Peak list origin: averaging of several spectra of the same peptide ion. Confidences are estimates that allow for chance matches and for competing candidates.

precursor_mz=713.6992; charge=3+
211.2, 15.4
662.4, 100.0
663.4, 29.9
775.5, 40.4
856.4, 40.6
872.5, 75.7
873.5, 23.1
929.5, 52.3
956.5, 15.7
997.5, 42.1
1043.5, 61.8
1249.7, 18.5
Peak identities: {"662.4": "y6", "663.4": "y6 isotope", "775.5": "y7", "872.5": "y8", "873.5": "y8 isotope", "929.5": "y9", "997.5": "b8", "1043.5": "y10", "1249.7": "b11-H2O"}
ID: IVVYHQEQVNGPLVDESGR (confidence 0.90)
Formula: C93H147N27O31
Theoretical neutral mass: 2138.0756 Da
Matched intensity: 86%
Protein: Probable cyclic di-GMP phosphodiesterase PdeI (pdeI, P75800)
Location: 118-136
Residues the ladder does not order: I1-Q8, V14-R19

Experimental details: Sample organism: Escherichia coli. The fragmentation method was HCD. Fragment m/z values are accurate only to about 0.5.